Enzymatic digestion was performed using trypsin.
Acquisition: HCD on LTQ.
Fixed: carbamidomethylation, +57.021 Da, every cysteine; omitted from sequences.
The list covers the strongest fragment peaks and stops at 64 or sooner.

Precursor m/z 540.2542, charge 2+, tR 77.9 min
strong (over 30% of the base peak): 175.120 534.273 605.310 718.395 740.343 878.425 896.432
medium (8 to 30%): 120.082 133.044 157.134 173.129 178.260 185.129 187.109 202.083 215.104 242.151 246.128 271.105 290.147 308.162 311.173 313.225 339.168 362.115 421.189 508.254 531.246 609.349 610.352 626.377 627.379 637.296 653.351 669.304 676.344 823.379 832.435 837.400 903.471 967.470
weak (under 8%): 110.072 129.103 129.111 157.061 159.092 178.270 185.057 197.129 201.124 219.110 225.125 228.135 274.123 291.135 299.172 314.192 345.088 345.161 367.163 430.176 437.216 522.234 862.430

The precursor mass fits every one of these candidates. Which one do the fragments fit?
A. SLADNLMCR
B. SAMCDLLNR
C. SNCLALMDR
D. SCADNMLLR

C.

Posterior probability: 0.99
Fragment annotation:
mz,ion
133.04,imm. C(cam)
175.12,y1
185.06,b2-NH3
202.08,b2
290.15,y2
345.09,b3-NH3
345.16,CLA internal
362.12,b3
421.19,y3
531.25,precursor-H2O(2+)
534.27,y4
605.31,y5
718.40,y6
878.43,y7